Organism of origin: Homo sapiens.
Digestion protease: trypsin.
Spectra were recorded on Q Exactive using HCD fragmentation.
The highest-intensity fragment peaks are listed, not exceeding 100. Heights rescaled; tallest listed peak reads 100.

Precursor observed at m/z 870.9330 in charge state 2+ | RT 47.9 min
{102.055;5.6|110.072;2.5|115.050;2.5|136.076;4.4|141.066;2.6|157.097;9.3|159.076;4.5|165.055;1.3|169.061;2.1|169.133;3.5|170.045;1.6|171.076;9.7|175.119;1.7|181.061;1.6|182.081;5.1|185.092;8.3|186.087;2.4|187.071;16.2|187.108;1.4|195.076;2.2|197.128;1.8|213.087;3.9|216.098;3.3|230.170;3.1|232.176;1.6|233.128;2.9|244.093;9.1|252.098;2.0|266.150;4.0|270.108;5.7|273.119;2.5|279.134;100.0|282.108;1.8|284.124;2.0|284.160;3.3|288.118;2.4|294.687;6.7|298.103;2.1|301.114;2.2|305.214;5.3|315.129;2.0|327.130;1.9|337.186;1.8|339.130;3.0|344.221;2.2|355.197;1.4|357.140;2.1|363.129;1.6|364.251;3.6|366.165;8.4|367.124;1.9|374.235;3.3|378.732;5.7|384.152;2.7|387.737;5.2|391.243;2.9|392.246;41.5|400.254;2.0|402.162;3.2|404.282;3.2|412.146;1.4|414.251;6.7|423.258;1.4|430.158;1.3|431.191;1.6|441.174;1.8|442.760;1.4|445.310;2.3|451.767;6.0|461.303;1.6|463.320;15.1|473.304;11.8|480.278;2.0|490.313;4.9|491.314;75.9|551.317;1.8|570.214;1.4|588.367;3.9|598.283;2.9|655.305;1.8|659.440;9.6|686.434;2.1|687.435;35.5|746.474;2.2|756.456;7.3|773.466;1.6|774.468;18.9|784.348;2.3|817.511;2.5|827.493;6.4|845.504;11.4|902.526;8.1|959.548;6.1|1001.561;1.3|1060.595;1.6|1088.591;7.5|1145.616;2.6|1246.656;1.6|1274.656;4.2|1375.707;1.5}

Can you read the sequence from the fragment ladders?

Precursor m/z = 870.9330, charge = 2+, neutral mass = 1739.851 Da.

y ladder, starting at 19.018 for water plus a proton, read from the C-terminus:
y1 182.081: +163.063 = Y
y2 279.134: +97.053 = P
y3 366.165: +87.031 = S
From the final y ion to the full peptide (MH+): 1374.69 = an open gap

Reading from the N-terminal end, the b series starts at a proton (1.007):
b1 392.246: +391.239 = S with the terminal +304.21
b2 491.314: +99.068 = V
b3 588.367: +97.053 = P
b4 687.435: +99.068 = V
b5 774.468: +87.033 = S
b6 845.504: +71.036 = A
b7 902.526: +57.022 = G
b8 959.548: +57.022 = G
b9 1088.591: +129.043 = E
b10 1145.616: +57.025 = G
b11 1274.656: +129.040 = E
b12 1375.707: +101.051 = T
Step from the last b ion to MH+ less water: 347.14 = an open gap

The peptide assignment is [TMTpro]-SVPVSAGGEGETSPY, for which the calculated mass is 1739.854 Da.

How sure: 99%
What each peak is:
182.081	y1
279.134	y2
366.165	y3
392.246	b1
491.314	b2
588.367	b3
687.435	b4
774.468	b5
845.504	b6
902.526	b7
959.548	b8
1088.591	b9
1145.616	b10
1274.656	b11
1375.707	b12
473.304	b2-H2O
756.456	b5-H2O
827.493	b6-H2O
364.251	a1
463.320	a2
659.440	a4
746.474	a5
817.511	a6
1060.595	a9
1246.656	a11
115.050	int GG
141.066	int SA-H2O
157.097	int SP-CO
159.076	int SA
169.061	int GE-H2O
169.133	int VP-CO
185.092	int SP
186.087	int AGG
187.071	int GE
187.108	int VS
197.128	int VP
216.098	int SAG
244.093	int GGE
266.150	int PVS-H2O
270.108	int GET-H2O
273.119	int SAGG
284.160	int PVS
288.118	int GET
301.114	int GGEG
315.129	int AGGE
355.197	int PVSA
102.055	E immonium
136.076	Y immonium
305.214	tag ion